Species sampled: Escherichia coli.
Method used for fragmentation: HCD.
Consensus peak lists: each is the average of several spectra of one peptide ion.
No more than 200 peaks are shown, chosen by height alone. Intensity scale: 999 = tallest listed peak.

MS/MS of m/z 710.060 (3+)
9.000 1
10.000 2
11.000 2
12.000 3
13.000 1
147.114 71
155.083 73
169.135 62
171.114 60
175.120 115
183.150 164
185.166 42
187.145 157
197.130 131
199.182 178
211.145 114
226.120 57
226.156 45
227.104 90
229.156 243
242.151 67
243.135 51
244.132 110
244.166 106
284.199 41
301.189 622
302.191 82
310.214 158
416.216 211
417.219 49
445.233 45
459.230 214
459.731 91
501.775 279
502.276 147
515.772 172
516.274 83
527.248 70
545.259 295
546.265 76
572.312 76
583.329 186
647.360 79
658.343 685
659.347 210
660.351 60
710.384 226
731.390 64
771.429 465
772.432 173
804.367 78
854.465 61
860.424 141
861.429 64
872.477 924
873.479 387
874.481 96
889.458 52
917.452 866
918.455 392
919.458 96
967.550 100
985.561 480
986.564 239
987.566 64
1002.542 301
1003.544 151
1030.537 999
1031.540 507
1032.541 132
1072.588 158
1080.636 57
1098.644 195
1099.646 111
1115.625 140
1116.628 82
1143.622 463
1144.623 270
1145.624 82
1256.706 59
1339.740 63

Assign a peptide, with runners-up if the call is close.
IQDRFAEGILLTLIEDGPK (high, 99%)

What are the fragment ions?
y1+ (147.114) | int(GP) (155.083) | int(GI) (171.114) | y2-H2O+ (226.156) | b2+ (242.151) | int(IE) (243.135) | y2+ (244.166) | int(GIL) (284.199) | y3+ (301.189) | y3+ isotope (302.191) | y4+ (416.216) | y4+ isotope (417.219) | b8++ (459.230) | b8++ isotope (459.731) | b9++ (515.772) | b9++ isotope (516.274) | y5-H2O+ (527.248) | y5+ (545.259) | y5+ isotope (546.265) | b10++ (572.312) | y6+ (658.343) | y6+ isotope (659.347) | y6+ 2nd isotope (660.351) | b6+ (731.390) | y7+ (771.429) | y7+ isotope (772.432) | y8-H2O+ (854.465) | b7+ (860.424) | b7+ isotope (861.429) | y8+ (872.477) | y8+ isotope (873.479) | y8+ 2nd isotope (874.481) | a8+ (889.458) | b8+ (917.452) | b8+ isotope (918.455) | b8+ 2nd isotope (919.458) | y9-H2O+ (967.550) | y9+ (985.561) | y9+ isotope (986.564) | y9+ 2nd isotope (987.566) | a9+ (1002.542) | a9+ isotope (1003.544) | b9+ (1030.537) | b9+ isotope (1031.540) | b9+ 2nd isotope (1032.541) | y10-H2O+ (1080.636) | y10+ (1098.644) | y10+ isotope (1099.646) | a10+ (1115.625) | a10+ isotope (1116.628) | b10+ (1143.622) | b10+ isotope (1144.623) | b10+ 2nd isotope (1145.624) | b11+ (1256.706) | b12-H2O+ (1339.740)

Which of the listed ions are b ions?
b2, b6, b7, b8, b9, b10 and b11.

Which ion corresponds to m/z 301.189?
The peak at m/z 301.189 is y3+: the last 3 residues (GPK), charge 1+.

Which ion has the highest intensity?
The ion b9+ accounts for m/z 1030.537: the first 9 residues (IQDRFAEGI), charge 1+.